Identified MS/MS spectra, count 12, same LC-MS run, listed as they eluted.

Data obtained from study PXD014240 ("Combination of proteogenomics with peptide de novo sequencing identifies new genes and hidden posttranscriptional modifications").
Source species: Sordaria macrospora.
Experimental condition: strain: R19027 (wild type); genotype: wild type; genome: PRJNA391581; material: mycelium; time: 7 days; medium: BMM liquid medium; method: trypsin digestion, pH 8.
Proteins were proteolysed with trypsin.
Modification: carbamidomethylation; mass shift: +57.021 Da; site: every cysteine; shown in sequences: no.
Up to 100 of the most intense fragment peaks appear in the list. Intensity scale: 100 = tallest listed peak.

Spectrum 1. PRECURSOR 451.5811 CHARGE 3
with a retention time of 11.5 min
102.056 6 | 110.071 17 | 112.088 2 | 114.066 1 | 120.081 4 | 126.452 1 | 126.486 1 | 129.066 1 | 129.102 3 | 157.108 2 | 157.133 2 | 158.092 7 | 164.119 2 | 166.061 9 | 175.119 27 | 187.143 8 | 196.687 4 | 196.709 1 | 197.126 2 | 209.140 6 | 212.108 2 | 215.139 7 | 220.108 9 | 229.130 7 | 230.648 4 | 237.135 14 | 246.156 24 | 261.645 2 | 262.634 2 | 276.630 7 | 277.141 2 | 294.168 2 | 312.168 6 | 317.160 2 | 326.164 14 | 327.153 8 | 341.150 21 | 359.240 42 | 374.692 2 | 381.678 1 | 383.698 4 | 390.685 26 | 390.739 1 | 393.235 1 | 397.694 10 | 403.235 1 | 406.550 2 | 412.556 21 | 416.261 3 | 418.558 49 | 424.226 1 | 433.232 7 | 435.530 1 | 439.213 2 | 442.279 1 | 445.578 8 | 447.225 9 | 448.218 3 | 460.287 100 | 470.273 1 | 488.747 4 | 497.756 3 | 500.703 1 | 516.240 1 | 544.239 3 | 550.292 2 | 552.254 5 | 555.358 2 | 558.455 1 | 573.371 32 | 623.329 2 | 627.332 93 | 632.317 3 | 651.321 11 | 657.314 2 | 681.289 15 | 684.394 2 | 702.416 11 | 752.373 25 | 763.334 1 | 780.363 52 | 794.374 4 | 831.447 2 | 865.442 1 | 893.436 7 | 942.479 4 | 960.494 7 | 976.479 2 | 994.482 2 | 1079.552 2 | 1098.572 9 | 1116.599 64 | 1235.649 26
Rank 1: VHREEELTLAR (secure)
Fragment ions: y4 = 460.287; y10(2+) = 627.332; y9 = 1116.599; b6 = 780.363; y10(3+) = 418.558; y3 = 359.240; y5 = 573.371; y1 = 175.119; b6(2+) = 390.685; y10-18 = 1235.649; a6 = 752.373; y2 = 246.156; Imm-H = 110.071; b5(2+) = 326.164; b2 = 237.135; b5 = 651.321; y6 = 702.416; b7(2+) = 447.225; int(LT-28) = 187.143; prec-18(3+) = 445.578; y2-17 = 229.130; int(LT) = 215.139; y1-17 = 158.092; y8 = 960.494; a2 = 209.140; Imm-E = 102.056; int(HREE) = 552.254; b8-18(2+) = 488.747; y4(2+) = 230.648; int(REEE) = 544.239; Imm-R-17 = 112.088; int(HR) = 294.168; int(LT-18) = 197.126; y9-17(2+) = 550.292; a5 = 623.329; b5-18(2+) = 317.160; y5-18 = 555.358; b4(2+) = 261.645; b8-18 = 976.479; y1-18 = 157.108; b6-18(2+) = 381.678; b6-17 = 763.334; y4-18 = 442.279; b3 = 393.235

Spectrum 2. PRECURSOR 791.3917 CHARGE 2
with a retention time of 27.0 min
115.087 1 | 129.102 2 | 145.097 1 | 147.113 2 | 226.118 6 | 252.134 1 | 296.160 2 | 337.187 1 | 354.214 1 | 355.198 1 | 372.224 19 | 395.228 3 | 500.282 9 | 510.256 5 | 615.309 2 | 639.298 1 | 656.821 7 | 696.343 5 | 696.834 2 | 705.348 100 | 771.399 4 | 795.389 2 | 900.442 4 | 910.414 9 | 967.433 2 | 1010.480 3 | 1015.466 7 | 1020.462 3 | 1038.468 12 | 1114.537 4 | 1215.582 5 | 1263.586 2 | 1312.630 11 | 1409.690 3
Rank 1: ATPPTVDEGVDGAPQK (secure)
Fragment ions: y14(2+) = 705.348; y3 = 372.224; y13 = 1312.630; y5 = 500.282; y10 = 1015.466; y13(2+) = 656.821; int(PQ) = 226.118; y12 = 1215.582; int(PPTVD) = 510.256; y14-18(2+) = 696.343; y9 = 900.442; y8 = 771.399; y11 = 1114.537; y14 = 1409.690; int(PPTV) = 395.228; int(TPP) = 296.160; y1 = 147.113; y6 = 615.309; y1-18 = 129.102; y14-17(2+) = 696.834; int(PPTVDE) = 639.298; y3-18 = 354.214; b3-18 = 252.134; a2 = 145.097; y3-17 = 355.198

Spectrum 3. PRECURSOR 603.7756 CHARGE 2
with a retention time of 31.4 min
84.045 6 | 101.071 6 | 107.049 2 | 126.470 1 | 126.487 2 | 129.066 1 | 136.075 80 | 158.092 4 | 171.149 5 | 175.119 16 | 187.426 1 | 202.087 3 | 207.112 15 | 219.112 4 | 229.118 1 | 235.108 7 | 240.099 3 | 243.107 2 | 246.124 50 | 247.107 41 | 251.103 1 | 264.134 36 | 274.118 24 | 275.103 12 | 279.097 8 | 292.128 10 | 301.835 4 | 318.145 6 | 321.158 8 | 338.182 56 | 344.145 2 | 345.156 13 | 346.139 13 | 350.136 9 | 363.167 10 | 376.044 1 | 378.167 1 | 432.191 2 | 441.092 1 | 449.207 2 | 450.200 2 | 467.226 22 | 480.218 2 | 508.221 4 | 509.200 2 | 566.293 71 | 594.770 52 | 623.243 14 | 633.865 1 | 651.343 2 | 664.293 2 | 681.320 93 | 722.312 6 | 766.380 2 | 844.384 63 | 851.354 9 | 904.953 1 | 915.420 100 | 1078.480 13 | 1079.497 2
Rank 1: QYAYDVEYR (secure)
Fragment ions: y7 = 915.420; y5 = 681.320; Imm-Y = 136.075; y4 = 566.293; y6 = 844.384; y2 = 338.182; prec-18(2+) = 594.770; a2 = 264.134; b2-18 = 274.118; y3 = 467.226; y1 = 175.119; int(YA-28) = 207.112; b5-18 = 623.243; y8 = 1078.480; b3-17 = 346.139; b3-18 = 345.156; b2-17 = 275.103; b2 = 292.128; b3 = 363.167; int(AYD) = 350.136; b7-18 = 851.354; int(YD) = 279.097; y2-17 = 321.158; int(YA) = 235.108; a1 = 101.071; b6-18 = 722.312; Imm-E-18 = 84.045; y1-17 = 158.092; b4-18 = 508.221; y5-17 = 664.293; b4-17 = 509.200; int(DVE) = 344.145; y3-17 = 450.200; int(VE) = 229.118; int(YDV) = 378.167; int(YD-28) = 251.103

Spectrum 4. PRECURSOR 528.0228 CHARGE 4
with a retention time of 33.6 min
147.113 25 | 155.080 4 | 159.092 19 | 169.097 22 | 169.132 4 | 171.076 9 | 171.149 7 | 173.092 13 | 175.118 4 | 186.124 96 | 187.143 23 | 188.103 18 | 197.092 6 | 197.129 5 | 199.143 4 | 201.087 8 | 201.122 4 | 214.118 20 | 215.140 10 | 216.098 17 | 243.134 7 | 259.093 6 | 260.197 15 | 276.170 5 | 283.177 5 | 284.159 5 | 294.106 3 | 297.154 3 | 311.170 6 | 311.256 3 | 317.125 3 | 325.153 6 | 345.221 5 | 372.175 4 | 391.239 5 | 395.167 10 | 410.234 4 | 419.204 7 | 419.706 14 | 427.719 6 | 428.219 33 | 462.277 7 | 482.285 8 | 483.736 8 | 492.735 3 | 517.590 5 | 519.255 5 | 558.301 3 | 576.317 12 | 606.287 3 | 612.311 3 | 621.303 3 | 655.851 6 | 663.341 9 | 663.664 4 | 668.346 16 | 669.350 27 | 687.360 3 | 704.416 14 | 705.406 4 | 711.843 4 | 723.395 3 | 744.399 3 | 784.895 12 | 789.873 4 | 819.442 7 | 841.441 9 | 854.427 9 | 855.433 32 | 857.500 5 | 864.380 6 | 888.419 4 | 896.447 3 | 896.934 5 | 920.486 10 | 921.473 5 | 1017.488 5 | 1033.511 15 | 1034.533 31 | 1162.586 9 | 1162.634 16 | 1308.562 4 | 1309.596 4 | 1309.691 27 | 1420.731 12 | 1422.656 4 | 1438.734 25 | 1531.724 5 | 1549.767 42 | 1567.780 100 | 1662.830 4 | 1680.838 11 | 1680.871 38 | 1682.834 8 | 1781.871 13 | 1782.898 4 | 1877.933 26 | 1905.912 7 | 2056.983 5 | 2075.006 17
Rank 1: NVNTIEEFKNTDKNAMIK (secure)
Fragment ions: y13 = 1567.780; a2 = 186.124; y13-18 = 1549.767; y14 = 1680.871; y9 = 1034.533; y11 = 1309.691; y16-18 = 1877.933; y1 = 147.113; y12 = 1438.734; int(TI-28) = 187.143; b2 = 214.118; int(NT-28) = 188.103; int(NT) = 216.098; y10 = 1162.634; y2 = 260.197; y6 = 704.416; y5 = 576.317; y12-18 = 1420.731; y8 = 920.486; int(TI) = 215.140; y7 = 819.442; int(IE) = 243.134; y4 = 462.277; int(EE) = 259.093; b2-17 = 197.092; int(FK) = 276.170; y3 = 391.239; int(TI-18) = 197.129; int(EFKN) = 519.255; int(IEE) = 372.175; y14-18 = 1662.830

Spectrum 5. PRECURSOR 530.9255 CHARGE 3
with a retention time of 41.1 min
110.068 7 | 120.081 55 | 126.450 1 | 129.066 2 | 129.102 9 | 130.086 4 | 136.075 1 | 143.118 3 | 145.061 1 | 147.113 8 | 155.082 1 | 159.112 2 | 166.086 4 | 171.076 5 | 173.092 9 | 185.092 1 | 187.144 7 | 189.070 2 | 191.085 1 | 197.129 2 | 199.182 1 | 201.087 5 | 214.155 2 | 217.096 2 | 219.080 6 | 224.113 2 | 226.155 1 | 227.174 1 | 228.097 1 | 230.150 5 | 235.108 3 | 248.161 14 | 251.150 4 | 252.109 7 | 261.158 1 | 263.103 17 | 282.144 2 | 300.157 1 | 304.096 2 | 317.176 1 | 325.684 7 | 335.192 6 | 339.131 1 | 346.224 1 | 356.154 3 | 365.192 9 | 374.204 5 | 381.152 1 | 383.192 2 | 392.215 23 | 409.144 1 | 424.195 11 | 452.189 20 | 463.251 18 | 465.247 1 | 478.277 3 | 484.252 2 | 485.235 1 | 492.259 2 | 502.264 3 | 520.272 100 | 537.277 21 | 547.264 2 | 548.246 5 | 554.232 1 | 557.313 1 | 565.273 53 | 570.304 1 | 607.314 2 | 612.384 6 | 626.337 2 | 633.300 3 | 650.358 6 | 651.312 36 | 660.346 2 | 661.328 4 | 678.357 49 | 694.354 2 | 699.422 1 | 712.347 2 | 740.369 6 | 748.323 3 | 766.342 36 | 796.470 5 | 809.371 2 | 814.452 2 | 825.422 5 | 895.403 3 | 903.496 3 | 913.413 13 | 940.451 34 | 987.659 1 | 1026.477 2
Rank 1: AENHLIFDMGAGSTK (secure)
Fragment ions: y6 = 520.272; Imm-F = 120.081; b5 = 565.273; b6 = 678.357; y8 = 766.342; y7 = 651.312; b8 = 940.451; y4 = 392.215; a5 = 537.277; b4 = 452.189; y5 = 463.251; int(FD) = 263.103; y2 = 248.161; y9 = 913.413; a4 = 424.195; y1-18 = 129.102; int(NHL) = 365.192; a2 = 173.092; y1 = 147.113; int(NH) = 252.109; a6 = 650.358; y3 = 335.192; b5-17 = 548.246; y4-18 = 374.204; y2-18 = 230.150; b7 = 825.422; b2 = 201.087; b6-17 = 661.328; y1-17 = 130.086; int(HL) = 251.150; y7-18 = 633.300; int(FD-28) = 235.108; y8-18 = 748.323; y6-18 = 502.264; y9-18 = 895.403; int(NHLI) = 478.277; int(GA) = 129.066; int(DMG) = 304.096; int(NH-28) = 224.113; int(MG) = 189.070; b6-18 = 660.346; b5-18 = 547.264; int(LI-28) = 199.182; int(GS) = 145.061; int(ENH) = 381.152; int(LI) = 227.174; int(IF) = 261.158

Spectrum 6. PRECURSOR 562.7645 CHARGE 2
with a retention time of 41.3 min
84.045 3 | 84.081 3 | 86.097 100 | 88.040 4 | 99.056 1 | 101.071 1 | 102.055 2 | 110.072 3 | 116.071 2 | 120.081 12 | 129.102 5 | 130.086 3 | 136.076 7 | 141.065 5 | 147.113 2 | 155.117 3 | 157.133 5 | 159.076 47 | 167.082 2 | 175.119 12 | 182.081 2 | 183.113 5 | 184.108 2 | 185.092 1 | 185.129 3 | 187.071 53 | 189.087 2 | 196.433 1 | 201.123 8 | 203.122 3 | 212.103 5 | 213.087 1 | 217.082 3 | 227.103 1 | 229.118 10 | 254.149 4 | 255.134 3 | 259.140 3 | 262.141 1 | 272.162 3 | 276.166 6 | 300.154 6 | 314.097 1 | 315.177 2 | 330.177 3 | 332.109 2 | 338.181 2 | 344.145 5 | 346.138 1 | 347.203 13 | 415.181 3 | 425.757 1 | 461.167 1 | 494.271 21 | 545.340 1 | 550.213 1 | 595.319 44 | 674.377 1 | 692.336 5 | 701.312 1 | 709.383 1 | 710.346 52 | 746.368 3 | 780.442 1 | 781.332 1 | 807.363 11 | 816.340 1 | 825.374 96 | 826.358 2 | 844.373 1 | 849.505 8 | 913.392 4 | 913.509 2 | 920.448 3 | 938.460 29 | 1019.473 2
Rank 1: ADITYNNADK (probable)
Fragment ions: Imm-L/I = 86.097; y7 = 825.374; b2 = 187.071; a2 = 159.076; y8 = 938.460; y7-18 = 807.363; int(DI) = 229.118; int(DI-28) = 201.123; Imm-Y = 136.076; b3 = 300.154; y1-18 = 129.102; Imm-D = 88.040; a3 = 272.162; Imm-K-17 = 84.081; y8-18 = 920.448; y1-17 = 130.086; y1 = 147.113; y2 = 262.141

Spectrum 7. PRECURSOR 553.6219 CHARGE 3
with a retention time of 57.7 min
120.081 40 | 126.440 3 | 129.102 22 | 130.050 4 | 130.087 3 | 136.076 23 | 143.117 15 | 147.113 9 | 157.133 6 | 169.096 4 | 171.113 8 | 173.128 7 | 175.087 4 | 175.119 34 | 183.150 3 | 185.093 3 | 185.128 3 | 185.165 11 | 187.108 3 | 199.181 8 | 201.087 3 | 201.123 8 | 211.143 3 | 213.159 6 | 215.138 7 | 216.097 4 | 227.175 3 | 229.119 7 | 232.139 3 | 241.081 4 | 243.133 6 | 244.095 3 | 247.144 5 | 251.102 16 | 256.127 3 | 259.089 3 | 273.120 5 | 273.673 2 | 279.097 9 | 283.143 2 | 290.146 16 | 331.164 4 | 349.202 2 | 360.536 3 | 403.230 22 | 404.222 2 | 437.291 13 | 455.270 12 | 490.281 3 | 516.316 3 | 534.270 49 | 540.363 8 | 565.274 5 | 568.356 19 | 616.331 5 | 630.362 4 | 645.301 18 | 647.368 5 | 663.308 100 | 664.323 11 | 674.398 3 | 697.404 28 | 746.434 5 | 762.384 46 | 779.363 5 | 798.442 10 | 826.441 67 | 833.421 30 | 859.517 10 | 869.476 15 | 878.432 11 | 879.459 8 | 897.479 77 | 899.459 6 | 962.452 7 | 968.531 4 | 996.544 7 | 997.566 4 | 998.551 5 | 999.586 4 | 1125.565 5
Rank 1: GRIQLEEAVEMIDR (secure)
Fragment ions: y5 = 663.308; b8 = 897.479; b7 = 826.441; y4 = 534.270; y6 = 762.384; y1 = 175.119; y7 = 833.421; b6 = 697.404; y3 = 403.230; b5 = 568.356; y5-18 = 645.301; y2 = 290.146; int(AV-28) = 143.117; b4 = 455.270; a7 = 798.442; b8-18 = 879.459; a5 = 540.363; int(VE-28) = 201.123; int(AV) = 171.113; int(LE-28) = 215.138; int(VE) = 229.119; y8 = 962.452; b9 = 996.544; int(LE) = 243.133; y2-17 = 273.120; int(EA) = 201.087; b6(2+) = 349.202

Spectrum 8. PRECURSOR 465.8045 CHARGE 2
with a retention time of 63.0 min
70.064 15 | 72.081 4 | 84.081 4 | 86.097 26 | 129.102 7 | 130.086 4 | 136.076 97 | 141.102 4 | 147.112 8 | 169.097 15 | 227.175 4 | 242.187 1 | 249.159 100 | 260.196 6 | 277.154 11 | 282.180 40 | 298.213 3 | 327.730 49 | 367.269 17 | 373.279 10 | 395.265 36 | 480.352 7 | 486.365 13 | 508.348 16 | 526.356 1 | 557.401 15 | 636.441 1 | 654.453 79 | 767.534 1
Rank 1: YLPALLLK (secure)
Fragment ions: a2 = 249.159; Imm-Y = 136.076; y6 = 654.453; y6(2+) = 327.730; int(LPA) = 282.180; int(LPAL) = 395.265; Imm-L/I = 86.097; int(PALLL) = 508.348; Imm-P = 70.064; y5 = 557.401; int(PA) = 169.097; y4 = 486.365; b2 = 277.154; y3 = 373.279; y1 = 147.112; y1-18 = 129.102; y2 = 260.196; int(PA-28) = 141.102; y1-17 = 130.086; int(LL) = 227.175; Imm-K-17 = 84.081; int(ALL) = 298.213; y2-18 = 242.187; y7 = 767.534

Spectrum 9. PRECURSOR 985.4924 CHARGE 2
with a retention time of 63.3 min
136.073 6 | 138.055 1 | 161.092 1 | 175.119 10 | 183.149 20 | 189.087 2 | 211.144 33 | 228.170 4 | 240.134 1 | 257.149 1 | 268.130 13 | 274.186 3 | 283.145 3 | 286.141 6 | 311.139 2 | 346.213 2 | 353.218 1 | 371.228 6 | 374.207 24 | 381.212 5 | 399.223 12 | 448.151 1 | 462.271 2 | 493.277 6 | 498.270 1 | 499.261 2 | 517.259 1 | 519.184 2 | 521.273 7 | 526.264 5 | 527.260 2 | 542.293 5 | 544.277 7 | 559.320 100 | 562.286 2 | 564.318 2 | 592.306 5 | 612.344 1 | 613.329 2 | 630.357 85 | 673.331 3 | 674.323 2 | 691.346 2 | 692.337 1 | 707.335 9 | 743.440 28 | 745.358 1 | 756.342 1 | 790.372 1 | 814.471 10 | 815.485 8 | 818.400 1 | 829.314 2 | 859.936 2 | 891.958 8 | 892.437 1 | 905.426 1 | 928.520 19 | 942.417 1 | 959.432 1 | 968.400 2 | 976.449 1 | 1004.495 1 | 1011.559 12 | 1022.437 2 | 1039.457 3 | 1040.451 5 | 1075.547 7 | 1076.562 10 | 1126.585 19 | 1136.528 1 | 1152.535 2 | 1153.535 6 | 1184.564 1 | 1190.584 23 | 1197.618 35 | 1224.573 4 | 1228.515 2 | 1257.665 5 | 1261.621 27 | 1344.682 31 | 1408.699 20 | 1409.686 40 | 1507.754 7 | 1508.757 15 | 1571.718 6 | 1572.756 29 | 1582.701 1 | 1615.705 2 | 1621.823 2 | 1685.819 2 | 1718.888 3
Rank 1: STPLYFADM[Oxidation]NAIAPSTVR (secure)
Fragment ions: y5 = 559.320; y6 = 630.357; y12-64 = 1197.618; int(PL) = 211.144; y13-64 = 1344.682; y7 = 743.440; y12 = 1261.621; int(PLY) = 374.207; y11 = 1190.584; int(PL-28) = 183.149; y13 = 1408.699; y11-64 = 1126.585; y9 = 928.520; b3-18 = 268.130; y10-64 = 1011.559; b4 = 399.223; y8 = 814.471; y1 = 175.119; int(PLYFAD) = 707.335; y10 = 1075.547; b5-18 = 544.277; int(PLYF) = 521.273; y14-64 = 1507.754; Imm-Y = 136.073; a4 = 371.228; b3 = 286.141; b4-18 = 381.212; y5-17 = 542.293; y2 = 274.186; int(YF-28) = 283.145; y4 = 462.271; b6-18 = 691.346; int(YF) = 311.139; y6-17 = 613.329; b2 = 189.087; b5 = 562.286; int(ADM[Oxidation]N) = 448.151; y6-18 = 612.344; a2 = 161.092; int(AIAP) = 353.218

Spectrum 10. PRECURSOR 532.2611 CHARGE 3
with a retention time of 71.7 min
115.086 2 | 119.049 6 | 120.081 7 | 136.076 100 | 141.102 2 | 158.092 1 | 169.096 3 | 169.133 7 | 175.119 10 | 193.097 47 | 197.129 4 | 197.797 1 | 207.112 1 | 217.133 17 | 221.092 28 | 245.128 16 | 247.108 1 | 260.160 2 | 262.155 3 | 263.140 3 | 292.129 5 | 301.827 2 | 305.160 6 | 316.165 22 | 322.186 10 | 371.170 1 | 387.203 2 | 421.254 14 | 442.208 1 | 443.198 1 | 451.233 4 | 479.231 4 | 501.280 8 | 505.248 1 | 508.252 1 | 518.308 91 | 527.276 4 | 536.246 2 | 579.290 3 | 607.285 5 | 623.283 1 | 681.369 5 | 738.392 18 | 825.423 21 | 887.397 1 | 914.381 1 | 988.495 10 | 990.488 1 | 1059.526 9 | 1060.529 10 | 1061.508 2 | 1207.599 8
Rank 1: GYAPFAYSGYPVFR (secure)
Fragment ions: Imm-Y = 136.076; y4 = 518.308; a2 = 193.097; b2 = 221.092; int(APF) = 316.165; y7 = 825.423; y6 = 738.392; int(PF-28) = 217.133; int(PF) = 245.128; y3 = 421.254; y8 = 988.495; y1 = 175.119; y2 = 322.186; y9 13C = 1060.529; y9 = 1059.526; y4-17 = 501.280; Imm-F = 120.081; int(PV-28) = 169.133; y2-17 = 305.160; y5 = 681.369; b3 = 292.129; b6 = 607.285; int(PV) = 197.129; int(YAPF) = 479.231; a6 = 579.290; int(AP) = 169.096; int(APFA) = 387.203; int(AP-28) = 141.102; b5 = 536.246; int(PFAYSG) = 623.283; b4-18 = 371.170; y1-17 = 158.092; a5 = 508.252

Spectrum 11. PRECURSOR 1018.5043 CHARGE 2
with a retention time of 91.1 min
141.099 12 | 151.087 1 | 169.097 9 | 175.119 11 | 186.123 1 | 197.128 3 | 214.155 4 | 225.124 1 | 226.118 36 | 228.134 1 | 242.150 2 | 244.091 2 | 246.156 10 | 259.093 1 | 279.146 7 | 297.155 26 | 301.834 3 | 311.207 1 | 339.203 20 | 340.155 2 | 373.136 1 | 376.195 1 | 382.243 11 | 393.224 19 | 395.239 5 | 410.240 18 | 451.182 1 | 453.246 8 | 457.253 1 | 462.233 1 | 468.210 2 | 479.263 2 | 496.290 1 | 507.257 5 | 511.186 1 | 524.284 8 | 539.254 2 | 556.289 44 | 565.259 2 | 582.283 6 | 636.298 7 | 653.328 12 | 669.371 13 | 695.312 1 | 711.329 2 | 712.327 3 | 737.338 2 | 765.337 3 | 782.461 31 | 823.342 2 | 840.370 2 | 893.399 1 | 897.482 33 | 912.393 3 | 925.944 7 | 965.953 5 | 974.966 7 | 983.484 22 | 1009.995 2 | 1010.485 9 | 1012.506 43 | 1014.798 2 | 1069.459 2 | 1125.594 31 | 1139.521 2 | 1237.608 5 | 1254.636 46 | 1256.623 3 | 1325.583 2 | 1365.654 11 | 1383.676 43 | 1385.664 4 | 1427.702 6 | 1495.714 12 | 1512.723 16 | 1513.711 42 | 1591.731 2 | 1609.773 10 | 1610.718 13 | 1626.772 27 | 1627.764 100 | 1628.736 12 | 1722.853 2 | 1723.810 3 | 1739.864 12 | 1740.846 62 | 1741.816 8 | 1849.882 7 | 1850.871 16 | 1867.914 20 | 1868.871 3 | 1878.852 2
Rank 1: APQLNEEEIDDLIYFAR (secure)
Fragment ions: y10 = 1254.636; y4 = 556.289; y11 = 1383.676; y8 = 1012.506; int(PQ) = 226.118; y7 = 897.482; y9 = 1125.594; y6 = 782.461; y13 = 1626.772; b3 = 297.155; int(PQL) = 339.203; y15 = 1867.914; y3 = 393.224; b4 = 410.240; y15-17 = 1850.871; y12 = 1512.723; y5 = 669.371; y14 = 1739.864; b6 = 653.328; y11-18 = 1365.654; a4 = 382.243; y1 = 175.119; y2 = 246.156; b2 = 169.097; b5 = 524.284; int(PQLN) = 453.246; b3-18 = 279.146; b6-17 = 636.298; y15-17(2+) = 925.944; y15-18 = 1849.882; y10-17 = 1237.608; b5-17 = 507.257; int(QL-28) = 214.155; b7-17 = 765.337; int(QL) = 242.150; y4-17 = 539.254; int(NE) = 244.091; b10 = 1139.521; prec-17(2+) = 1009.995; int(PQLNEE) = 711.329; b8-18 = 893.399; b2-18 = 151.087; y3-17 = 376.195; a5 = 496.290; int(NEE) = 373.136; int(EE) = 259.093; int(LN) = 228.134

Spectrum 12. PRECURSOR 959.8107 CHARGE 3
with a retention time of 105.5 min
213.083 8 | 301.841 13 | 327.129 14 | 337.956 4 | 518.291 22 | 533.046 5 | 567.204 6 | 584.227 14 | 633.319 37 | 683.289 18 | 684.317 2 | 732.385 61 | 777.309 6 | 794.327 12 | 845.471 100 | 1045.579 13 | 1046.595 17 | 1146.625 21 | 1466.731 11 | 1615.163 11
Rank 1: [Gln->pyro-Glu]-QVPDNQEVYIDKDGFTSIIVDITER (probable)
Fragment ions: y7 = 845.471; y6 = 732.385; y5 = 633.319; y4 = 518.291; y10 = 1146.625; int(PDNQE) = 584.227; int(PDN) = 327.129; y9 = 1045.579; b7 = 794.327; b7-17 = 777.309